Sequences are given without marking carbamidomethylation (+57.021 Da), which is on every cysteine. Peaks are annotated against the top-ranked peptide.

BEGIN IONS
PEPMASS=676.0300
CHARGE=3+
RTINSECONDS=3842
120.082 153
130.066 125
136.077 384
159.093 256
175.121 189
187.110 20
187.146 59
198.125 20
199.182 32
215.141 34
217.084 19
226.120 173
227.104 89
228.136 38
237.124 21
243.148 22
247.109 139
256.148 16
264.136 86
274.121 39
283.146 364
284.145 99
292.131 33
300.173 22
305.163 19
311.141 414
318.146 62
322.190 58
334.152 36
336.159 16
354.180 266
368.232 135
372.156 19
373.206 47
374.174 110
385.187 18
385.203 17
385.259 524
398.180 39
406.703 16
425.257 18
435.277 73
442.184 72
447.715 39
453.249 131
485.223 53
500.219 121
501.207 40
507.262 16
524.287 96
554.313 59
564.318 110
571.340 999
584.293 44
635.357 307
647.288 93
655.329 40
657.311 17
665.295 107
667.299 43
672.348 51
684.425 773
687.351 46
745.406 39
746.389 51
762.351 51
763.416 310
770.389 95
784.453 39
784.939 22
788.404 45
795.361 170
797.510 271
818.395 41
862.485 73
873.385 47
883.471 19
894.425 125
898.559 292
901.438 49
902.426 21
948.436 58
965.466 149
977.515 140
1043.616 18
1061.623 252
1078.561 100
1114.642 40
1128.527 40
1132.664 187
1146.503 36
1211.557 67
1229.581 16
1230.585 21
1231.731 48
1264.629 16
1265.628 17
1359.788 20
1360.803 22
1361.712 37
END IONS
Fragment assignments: 120.082: imm(F), 136.077: imm(Y), 159.093: imm(W), 175.121: y1, 187.146: internal TL-28, 198.125: internal PQ-28, 215.141: internal TL, 226.120: internal PQ, 228.136: internal QV, 256.148: internal WP-28, 283.146: a2, 284.145: internal WP, 300.173: internal LW, 311.141: b2, 318.146: internal AYT-18, 336.159: internal AYT, 354.180: internal PQQ, 368.232: y3-17, 385.259: y3, 442.184: b3, 453.249: internal PQQV, 485.223: internal MPQQ, 524.287: internal PQQVA, 554.313: y4-17, 571.340: y4, 667.299: b5, 684.425: y5, 687.351: internal PQQVAY, 795.361: b6, 797.510: y6, 894.425: b7, 898.559: y7, 948.436: b8-17, 965.466: b8, 1043.616: y8-18, 1061.623: y8, 1114.642: y9-18, 1128.527: b9, 1132.664: y9, 1211.557: b10-18, 1229.581: b10, 1230.585: b10 isotope, 1231.731: y10, 1359.788: y11, 1360.803: y11 isotope
Call: FYMPQQVAYTLLWPLR (very high)
Monoisotopic mass: 2025.0546 Da; Error: +6.7 ppm; Cleavages seen: 12 of 15; Protein's organism: Homo sapiens
Another precursor seems to contribute: QYPEFPWTDVQAEIFR, 3+, precursor 676.00. Ions: 292.131: b2, 322.190: y2, 435.277: y3, 564.318: y4, 635.357: y5, 665.295: b5, 762.351: b6, 763.416: y6, 862.485: y7, 977.515: y8, 1078.561: y9

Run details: Derived from Homo sapiens. The fragments were produced by HCD.